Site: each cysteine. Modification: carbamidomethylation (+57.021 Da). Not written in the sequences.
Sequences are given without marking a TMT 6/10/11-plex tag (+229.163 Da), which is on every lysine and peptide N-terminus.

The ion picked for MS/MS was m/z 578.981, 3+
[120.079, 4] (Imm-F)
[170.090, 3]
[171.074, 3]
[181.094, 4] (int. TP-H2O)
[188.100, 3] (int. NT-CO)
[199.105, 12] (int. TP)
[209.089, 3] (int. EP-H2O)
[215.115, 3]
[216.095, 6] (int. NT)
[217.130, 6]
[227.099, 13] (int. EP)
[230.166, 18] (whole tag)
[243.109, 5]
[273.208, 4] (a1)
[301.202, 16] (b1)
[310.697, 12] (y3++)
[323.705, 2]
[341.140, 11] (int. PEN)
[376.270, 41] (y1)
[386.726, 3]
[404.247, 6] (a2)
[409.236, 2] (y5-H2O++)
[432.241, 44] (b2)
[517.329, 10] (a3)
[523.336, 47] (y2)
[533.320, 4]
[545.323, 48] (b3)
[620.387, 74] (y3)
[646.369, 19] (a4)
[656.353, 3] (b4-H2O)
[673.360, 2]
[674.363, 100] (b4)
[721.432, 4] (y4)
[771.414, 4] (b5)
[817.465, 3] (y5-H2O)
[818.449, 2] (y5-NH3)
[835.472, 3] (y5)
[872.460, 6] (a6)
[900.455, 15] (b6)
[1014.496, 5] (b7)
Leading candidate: AMLEPENTPFK
Confidence in the match: 99%
Other possibilities: none found
Modified residues: only the fixed ones | Monoisotopic mass: 1733.9428 Da | Explained intensity: 95% | Bond coverage: 10 of 10 | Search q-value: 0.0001 | Observed mass: 1733.921 Da

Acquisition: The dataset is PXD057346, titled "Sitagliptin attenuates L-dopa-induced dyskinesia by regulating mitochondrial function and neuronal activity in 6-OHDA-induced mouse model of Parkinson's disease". Sample from Mus musculus. Conditions of this sample: run type: fraction series; material: striatum; mixed conditions: vehicle + L-dopa and sitagliptin + L-dopa; fraction: fraction 01. The digestion used trypsin. The measurements used Orbitrap Exploris 240 as the mass spectrometer and HCD for fragmentation.